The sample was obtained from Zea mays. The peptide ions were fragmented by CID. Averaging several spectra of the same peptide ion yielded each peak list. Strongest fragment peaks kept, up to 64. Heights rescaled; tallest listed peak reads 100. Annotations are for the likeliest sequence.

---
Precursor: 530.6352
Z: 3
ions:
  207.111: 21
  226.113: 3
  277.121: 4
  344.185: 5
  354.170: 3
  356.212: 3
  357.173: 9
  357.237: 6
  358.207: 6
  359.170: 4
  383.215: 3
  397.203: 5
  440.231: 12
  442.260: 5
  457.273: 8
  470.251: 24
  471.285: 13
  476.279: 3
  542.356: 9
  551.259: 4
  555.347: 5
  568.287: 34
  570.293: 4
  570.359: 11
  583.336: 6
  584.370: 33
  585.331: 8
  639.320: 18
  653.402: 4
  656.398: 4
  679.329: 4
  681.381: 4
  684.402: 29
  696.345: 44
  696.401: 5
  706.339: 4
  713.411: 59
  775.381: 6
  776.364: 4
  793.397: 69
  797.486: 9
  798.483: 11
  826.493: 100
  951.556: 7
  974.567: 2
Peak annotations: 793.397 -> y(9); 696.345 -> y(8); 568.287 -> y(6); 684.402 -> b(6); 639.320 -> y(7); 471.285 -> int PFLL; 440.231 -> y(4); 570.359 -> b(5); 797.486 -> b(7); 542.356 -> a(5); 585.331 -> int PFLLN; 457.273 -> b(4); 951.556 -> b(9); 358.207 -> int PFL; 397.203 -> y(9)²⁺; 679.329 -> y(8)-NH3; 551.259 -> y(6)-NH3; 656.398 -> a(6); 776.364 -> y(9)-NH3; 226.113 -> int PGA; 383.215 -> y(3); 354.170 -> int PGAGA
Best candidate: VPFLLNLPGAGAGAHR, very strong, 99%
Formula: C73H116N22O18 | Matched intensity: 48% | Residues whose order the peaks leave open: V1-L4, G11-A12, A14-R16